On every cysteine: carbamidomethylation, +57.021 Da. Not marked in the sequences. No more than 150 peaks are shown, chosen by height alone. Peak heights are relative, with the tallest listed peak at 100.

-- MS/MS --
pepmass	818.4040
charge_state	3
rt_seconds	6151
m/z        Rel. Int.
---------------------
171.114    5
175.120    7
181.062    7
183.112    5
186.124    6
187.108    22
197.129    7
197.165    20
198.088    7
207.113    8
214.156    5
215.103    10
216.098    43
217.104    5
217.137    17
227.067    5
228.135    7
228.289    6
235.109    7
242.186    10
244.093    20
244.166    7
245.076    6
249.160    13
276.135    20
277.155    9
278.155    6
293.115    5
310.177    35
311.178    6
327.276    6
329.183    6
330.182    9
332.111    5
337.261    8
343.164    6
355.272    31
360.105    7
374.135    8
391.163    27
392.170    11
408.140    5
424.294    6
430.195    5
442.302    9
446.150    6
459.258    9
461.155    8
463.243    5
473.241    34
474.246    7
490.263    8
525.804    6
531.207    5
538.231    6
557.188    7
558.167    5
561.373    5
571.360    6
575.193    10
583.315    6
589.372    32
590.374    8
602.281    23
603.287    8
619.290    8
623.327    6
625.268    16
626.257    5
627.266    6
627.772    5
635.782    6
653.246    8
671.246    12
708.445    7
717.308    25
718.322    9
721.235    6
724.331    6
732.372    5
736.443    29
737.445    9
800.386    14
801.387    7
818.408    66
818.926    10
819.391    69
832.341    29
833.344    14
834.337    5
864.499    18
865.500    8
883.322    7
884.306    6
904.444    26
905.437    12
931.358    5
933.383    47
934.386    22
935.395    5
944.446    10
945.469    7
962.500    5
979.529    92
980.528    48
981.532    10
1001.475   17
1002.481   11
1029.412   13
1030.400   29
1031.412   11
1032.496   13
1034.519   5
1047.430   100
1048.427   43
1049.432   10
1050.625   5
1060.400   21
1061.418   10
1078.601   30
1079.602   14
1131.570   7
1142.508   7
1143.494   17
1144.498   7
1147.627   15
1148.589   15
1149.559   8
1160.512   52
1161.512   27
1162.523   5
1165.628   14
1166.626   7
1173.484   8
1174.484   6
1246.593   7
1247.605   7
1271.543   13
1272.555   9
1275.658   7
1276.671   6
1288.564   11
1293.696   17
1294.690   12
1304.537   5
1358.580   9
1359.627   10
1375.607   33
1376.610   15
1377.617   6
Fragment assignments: y2 = 310.177; y3 = 473.241; y4 = 602.281; y5 = 717.308; y6 = 832.341; y7 = 933.383; y8 = 1047.430; y9 = 1160.512; y10 = 1288.564; y11 = 1375.607; b2 = 242.186; b3 = 355.272; b4 = 442.302; b5 = 589.372; b6 = 736.443; b7 = 864.499; b8 = 979.529; b8 2+ = 490.263; b9 = 1078.601; b10 = 1165.628; b10 2+ = 583.315; b11 = 1293.696; y8-H2O = 1029.412; y8-NH3 = 1030.400; y9-H2O = 1142.508; y9-NH3 = 1143.494; y10-NH3 = 1271.543; y10-H2O 2+ = 635.782; y11-NH3 = 1358.580; b3-H2O = 337.261; b4-H2O = 424.294; b5-H2O = 571.360; b8-NH3 = 962.500; b10-H2O = 1147.627; b10-NH3 = 1148.589; b11-H2O = 1275.658; a3 = 327.276; a6 = 708.445; int(VS) = 187.108; int(SQ-H2O) = 198.088; int(SF-CO) = 207.113; int(DV) = 215.103; int(SQ) = 216.098; int(DE-H2O) = 227.067; int(LN) = 228.135; int(SF) = 235.109; int(QD) = 244.093; int(DE) = 245.076; int(FQ) = 276.135; int(EY) = 293.115; int(SQL) = 329.183; int(TDD) = 332.111; int(QDV) = 343.164; int(DDE) = 360.105; int(FQD) = 391.163; int(DEY) = 408.140; int(QDVS) = 430.195; int(NTDD) = 446.150; int(TDDE) = 461.155; int(FFQD) = 538.231; int(SQ) iso1 = 217.104; y2 iso1 = 311.178; int(FQD) iso1 = 392.170; y3 iso1 = 474.246; b5 iso1 = 590.374; y4 iso1 = 603.287; b6 iso1 = 737.445; y6 iso1 = 833.344; b7 iso1 = 865.500; y7 iso1 = 934.386; y7 iso2 = 935.395; b8 iso1 = 980.528; b8 iso2 = 981.532; y8-NH3 iso1 = 1031.412; y8 iso1 = 1048.427; y8 iso2 = 1049.432; b9 iso1 = 1079.602; y9-NH3 iso1 = 1144.498; y9 iso1 = 1161.512; y9 iso2 = 1162.523; b10 iso1 = 1166.626; y10-NH3 iso1 = 1272.555; b11-H2O iso1 = 1276.671; b11 iso1 = 1294.690; y11 iso1 = 1376.610; y11 iso2 = 1377.617
Top candidate: KILSFFQDVSQLNTDDEYYK (firm)
Calculated mass: 2452.1798 Da | Precursor error: +4.2 ppm | Bond coverage: 17 of 19 | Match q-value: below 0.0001
Probable co-eluting peptide: DMHGETPYEIMFGPDICGPGTK (3+), giving y5 = 459.258; y6 = 619.290; b6 = 671.246; y7 = 732.372; b8 = 931.358; y9 = 944.446; y10 = 1001.475; b9 = 1060.400; b10 = 1173.484; b11 = 1304.537

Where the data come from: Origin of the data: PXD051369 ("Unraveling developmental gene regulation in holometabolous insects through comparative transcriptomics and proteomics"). Sample from Bombyx mori. Recorded for this sample: material: whole animal; time: pupa, day 3 post-pupation; stage: pupa. Peptides were produced with trypsin as the protease. Fragment spectra were generated by HCD and measured on Orbitrap Exploris 480.